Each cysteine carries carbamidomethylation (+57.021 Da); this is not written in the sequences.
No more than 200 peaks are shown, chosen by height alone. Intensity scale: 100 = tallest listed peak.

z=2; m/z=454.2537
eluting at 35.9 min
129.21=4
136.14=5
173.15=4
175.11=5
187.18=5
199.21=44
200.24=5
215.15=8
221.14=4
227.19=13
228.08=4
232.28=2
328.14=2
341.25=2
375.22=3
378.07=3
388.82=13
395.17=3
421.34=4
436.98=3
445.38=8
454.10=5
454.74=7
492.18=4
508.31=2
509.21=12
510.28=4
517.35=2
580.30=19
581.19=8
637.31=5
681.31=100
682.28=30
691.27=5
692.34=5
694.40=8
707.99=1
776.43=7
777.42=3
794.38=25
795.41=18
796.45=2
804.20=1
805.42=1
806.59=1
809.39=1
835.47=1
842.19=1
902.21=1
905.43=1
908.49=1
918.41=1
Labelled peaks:
y1: 175.11
y3: 395.17
y4: 509.21
y5: 580.30
y6: 681.31
y6++: 341.25
y7: 794.38
b2: 227.19
b3: 328.14
y2-NH3: 215.15
y4-NH3: 492.18
y7-H2O: 776.43
y7-H2O++: 388.82
a2: 199.21
precursor-H2O++: 445.38
Imm-Y: 136.14
y4 isotope: 510.28
y5 isotope: 581.19
y6 isotope: 682.28
Matches:
1. ILTANYGR | 0.99
Modified residues: none
Formula: C40H66N12O12
Cleavages seen: 6 of 7
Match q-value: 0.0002
From protein: Uncharacterized protein LOC798111 precursor (si:dkeyp-98a7.8, A0A8M1NUL3)
Neutral mass: 906.493 Da

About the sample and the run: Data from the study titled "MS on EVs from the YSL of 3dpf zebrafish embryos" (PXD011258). Species of origin: Danio rerio. Recorded for this sample: material: extracellular vesicles. Digestion: trypsin. Instrument and fragmentation method: LTQ Orbitrap, HCD. Fragments were measured at unit resolution, so match them within 0.5 m/z.